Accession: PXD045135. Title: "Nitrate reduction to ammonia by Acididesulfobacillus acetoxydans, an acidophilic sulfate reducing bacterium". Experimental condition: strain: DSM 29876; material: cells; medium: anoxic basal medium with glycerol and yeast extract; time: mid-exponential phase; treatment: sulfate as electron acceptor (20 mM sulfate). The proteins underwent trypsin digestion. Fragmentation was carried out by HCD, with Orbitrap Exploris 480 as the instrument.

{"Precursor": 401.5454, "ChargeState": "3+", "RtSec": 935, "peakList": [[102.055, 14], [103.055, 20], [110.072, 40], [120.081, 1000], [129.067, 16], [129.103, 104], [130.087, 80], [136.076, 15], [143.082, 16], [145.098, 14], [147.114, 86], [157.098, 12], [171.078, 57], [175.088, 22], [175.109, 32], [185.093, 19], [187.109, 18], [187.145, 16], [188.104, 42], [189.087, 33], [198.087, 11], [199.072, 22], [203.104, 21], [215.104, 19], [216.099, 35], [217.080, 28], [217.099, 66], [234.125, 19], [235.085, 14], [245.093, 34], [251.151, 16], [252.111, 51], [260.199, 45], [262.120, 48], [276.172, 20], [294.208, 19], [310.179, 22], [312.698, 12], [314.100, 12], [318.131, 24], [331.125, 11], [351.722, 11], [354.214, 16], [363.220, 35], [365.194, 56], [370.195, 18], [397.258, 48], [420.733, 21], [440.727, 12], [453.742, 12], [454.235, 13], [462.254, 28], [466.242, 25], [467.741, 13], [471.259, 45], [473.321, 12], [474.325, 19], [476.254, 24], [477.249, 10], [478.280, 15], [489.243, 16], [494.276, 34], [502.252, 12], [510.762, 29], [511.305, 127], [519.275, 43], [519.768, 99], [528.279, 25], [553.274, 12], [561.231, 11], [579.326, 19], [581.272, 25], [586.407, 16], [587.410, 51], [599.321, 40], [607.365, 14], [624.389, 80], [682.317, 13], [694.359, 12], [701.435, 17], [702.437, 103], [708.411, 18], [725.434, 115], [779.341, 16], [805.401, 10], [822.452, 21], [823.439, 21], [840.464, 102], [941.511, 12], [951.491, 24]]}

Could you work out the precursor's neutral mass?
Neutral mass = 3 × (m/z − 1.00728) = 1201.614 Da.

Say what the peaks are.
110.072: immonium H
120.081: immonium F
129.103: y1-H2O
130.087: y1-NH3
147.114: y1
188.104: internal-NT-CO
198.087: internal-NT-H2O
216.099: internal-NT
234.125: a2
245.093: b2-NH3
251.151: internal-HI
252.111: internal-NH
260.199: y2
262.120: b2
312.698: y5^2+
318.131: internal-TDT
331.125: internal-NTD
354.214: y6-H2O^2+
363.220: y6^2+
365.194: internal-LNH
397.258: y3
420.733: y7^2+
462.254: y8-H2O^2+
466.242: internal-TLNH
471.259: y8^2+
478.280: internal-LNHI
494.276: y4-NH3
511.305: y4
519.275: y9-H2O^2+
519.768: y9-NH3^2+
528.279: y9^2+
561.231: b5-H2O
607.365: y5-NH3
624.389: y5
708.411: y6-NH3
725.434: y6
822.452: y7-H2O
823.439: y7-NH3
840.464: y7
941.511: y8

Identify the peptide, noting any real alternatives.
FNTDTLNHIK
Confidence in the match: 99%

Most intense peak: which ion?
At m/z 120.081 the ion is immonium F, which denotes the immonium ion of phenylalanine.

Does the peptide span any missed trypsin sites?
The peptide contains none.

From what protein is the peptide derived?
Ferredoxin-like protein (DEACI_2544, A0A8S0WPF0), residues 12 to 21.

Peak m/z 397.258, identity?
The signal at m/z 397.258 is annotated y3: the last 3 residues (HIK), charge 1+.